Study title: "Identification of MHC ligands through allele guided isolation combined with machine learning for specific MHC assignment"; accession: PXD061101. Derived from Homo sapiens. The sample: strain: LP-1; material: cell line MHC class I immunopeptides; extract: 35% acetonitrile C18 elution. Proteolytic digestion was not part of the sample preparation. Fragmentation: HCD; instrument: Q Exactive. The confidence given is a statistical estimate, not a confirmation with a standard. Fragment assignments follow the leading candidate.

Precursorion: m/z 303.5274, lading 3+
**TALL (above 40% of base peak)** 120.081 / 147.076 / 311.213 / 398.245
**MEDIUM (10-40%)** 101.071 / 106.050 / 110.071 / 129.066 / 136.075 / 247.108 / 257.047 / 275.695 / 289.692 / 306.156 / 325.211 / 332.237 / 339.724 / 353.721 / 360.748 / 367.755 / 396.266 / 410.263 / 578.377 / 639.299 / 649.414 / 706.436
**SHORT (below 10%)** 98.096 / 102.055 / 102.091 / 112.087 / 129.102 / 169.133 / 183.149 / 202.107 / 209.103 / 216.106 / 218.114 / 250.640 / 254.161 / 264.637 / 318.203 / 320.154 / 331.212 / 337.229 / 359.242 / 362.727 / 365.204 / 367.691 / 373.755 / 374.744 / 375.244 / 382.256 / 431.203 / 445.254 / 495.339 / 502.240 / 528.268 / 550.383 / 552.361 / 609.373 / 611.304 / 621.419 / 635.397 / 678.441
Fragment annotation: 254.161 b2 | 382.256 b3 | 578.377 b5 | 289.692 b5^2+ | 649.414 b6 | 325.211 b6^2+ | 706.436 b7 | 353.721 b7^2+ | 550.383 a5 | 621.419 a6 | 678.441 a7 | 112.087 R-NH3 immonium
Possible peptides:
- PRKPVAGAL, good, 95%
Mods: none
Monoisotopic mass: 907.5603 Da
Precursor mass error: +0.0 ppm
Intensity explained: 19%
Order not shown by the fragments: P1-R2, P4-V5, A8-L9